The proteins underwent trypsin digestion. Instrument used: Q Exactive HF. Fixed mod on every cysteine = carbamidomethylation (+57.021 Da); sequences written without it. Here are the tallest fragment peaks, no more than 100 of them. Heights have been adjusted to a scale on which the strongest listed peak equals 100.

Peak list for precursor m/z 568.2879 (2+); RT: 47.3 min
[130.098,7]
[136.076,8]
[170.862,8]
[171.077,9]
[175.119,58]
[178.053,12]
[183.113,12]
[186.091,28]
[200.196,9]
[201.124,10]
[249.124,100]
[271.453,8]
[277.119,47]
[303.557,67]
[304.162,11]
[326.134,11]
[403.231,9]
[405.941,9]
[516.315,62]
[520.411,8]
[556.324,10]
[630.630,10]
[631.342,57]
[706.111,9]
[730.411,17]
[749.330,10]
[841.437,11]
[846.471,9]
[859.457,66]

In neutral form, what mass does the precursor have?
The calculation (m/z − 1.00728) × 2 returns 1134.561 Da.

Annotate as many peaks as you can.
y1+ 175.119; y2+ 304.162; y3+ 403.231; y4+ 516.315; y5+ 631.342; y6+ 730.411; y7+ 859.457; b2+ 277.119; y7-H2O+ 841.437; a2+ 249.124

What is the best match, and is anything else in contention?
{"FEEVDLVER": 0.99}